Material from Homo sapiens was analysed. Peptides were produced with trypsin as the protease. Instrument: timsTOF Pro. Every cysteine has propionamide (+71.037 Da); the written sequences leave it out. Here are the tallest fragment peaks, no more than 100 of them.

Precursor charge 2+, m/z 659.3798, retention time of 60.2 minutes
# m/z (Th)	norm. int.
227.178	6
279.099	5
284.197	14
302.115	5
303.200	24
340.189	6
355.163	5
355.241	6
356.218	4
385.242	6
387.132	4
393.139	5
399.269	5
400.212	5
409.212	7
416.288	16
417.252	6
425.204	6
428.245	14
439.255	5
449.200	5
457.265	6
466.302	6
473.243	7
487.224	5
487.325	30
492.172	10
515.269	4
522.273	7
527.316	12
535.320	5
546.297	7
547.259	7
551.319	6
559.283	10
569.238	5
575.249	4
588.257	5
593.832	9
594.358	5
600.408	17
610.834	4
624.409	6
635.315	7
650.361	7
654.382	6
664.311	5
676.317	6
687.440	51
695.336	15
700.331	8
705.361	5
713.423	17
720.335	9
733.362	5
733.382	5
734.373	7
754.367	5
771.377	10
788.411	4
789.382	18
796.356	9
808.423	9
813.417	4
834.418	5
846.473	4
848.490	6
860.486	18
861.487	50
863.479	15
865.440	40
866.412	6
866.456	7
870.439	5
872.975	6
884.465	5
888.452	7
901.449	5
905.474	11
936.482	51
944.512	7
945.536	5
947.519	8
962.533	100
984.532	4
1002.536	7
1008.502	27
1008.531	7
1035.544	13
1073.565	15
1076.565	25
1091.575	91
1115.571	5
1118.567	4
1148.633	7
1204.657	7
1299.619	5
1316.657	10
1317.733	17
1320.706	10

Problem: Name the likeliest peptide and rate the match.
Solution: LLETCSIALVGK
Assignment confidence: 99%

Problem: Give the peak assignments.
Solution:
227.178 → b2
284.197 → internal-ALV
303.200 → y3
356.218 → b3
385.242 → internal-SIAL
416.288 → y4
439.255 → b4-H2O
457.265 → b4
487.325 → y5
546.297 → y10(2+)
593.832 → y11-H2O(2+)
600.408 → y6
687.440 → y7
700.331 → b6-H2O
813.417 → b7-H2O
861.487 → y8
962.533 → y9
1073.565 → y10-H2O
1091.575 → y10
1204.657 → y11

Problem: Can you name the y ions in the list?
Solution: y3, y4, y5, y6, y7, y8, y9, y10 and y11.